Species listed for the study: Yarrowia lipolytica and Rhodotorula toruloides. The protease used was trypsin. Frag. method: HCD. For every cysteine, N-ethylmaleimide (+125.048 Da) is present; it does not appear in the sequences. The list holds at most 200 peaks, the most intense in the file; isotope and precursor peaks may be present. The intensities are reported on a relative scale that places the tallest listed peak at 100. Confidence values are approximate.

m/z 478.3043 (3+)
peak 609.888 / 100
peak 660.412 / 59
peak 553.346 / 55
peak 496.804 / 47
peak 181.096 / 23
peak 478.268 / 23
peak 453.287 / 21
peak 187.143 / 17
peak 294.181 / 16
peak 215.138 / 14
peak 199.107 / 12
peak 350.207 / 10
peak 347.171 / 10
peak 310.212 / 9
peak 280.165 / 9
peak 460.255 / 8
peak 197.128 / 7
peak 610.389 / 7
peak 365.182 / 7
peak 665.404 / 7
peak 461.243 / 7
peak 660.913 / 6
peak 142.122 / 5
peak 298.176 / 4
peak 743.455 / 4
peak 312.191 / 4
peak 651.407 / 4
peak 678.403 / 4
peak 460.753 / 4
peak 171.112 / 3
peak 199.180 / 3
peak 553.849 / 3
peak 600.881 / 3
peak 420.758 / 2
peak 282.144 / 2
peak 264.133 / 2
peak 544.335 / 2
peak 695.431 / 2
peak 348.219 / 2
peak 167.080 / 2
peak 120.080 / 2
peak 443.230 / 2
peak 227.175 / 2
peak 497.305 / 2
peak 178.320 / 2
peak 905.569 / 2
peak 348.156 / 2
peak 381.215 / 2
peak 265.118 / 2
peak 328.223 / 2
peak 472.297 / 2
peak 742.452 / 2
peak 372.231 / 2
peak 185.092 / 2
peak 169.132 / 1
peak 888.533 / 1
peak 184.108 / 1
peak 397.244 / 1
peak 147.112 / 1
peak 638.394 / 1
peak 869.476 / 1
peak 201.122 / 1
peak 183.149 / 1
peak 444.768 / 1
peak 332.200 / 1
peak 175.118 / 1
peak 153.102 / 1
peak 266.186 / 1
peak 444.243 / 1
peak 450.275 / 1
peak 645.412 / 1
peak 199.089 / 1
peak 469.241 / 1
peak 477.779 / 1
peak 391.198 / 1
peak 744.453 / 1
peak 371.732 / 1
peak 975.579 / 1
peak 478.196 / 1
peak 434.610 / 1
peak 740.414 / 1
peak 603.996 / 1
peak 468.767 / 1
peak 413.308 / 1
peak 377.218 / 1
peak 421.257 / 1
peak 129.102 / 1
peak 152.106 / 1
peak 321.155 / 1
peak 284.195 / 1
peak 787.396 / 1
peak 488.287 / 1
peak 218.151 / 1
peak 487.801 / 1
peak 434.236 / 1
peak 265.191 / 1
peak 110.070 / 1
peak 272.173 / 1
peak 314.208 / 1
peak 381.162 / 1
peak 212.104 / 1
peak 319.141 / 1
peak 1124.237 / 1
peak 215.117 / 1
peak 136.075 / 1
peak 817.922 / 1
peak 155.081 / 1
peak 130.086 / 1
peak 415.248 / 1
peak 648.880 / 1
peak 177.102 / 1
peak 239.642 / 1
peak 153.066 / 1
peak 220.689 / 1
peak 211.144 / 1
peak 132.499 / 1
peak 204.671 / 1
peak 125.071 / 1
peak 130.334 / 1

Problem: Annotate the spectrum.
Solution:
175.118,y1+
272.173,y2+
695.431,y6+
348.219,y6++
905.569,y8+
453.287,y8++
496.804,y9++
553.346,y10++
609.888,y11++
660.412,y12++
215.138,b2+
328.223,b3+
678.403,y6-NH3+
888.533,y8-NH3+
975.579,y9-NH3+
487.801,y9-H2O++
488.287,y9-NH3++
544.335,y10-H2O++
600.881,y11-H2O++
651.407,y12-H2O++
197.128,b2-H2O+
310.212,b3-H2O+
187.143,a2+
472.297,prec-H2O+++
155.081,PG internal
167.080,SP-H2O internal
183.149,PL-CO internal
185.092,SP internal
199.180,LL-CO internal
201.122,LS internal
211.144,PL internal
227.175,LL internal
280.165,LSP-H2O internal
298.176,LSP internal
314.208,LLS internal
497.305,y9++ M+1
553.849,y10++ M+1
610.389,y11++ M+1
660.913,y12++ M+1

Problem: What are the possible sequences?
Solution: ITLLSPLPGRLPR
Est. probability: 0.99

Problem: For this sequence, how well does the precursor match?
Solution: Calculated m/z 478.3048 implies an error of -1.0 ppm.

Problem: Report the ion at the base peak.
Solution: m/z 609.888: y11++, the last 11 residues (LLSPLPGRLPR), charge 2+.

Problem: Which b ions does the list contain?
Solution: b2 and b3.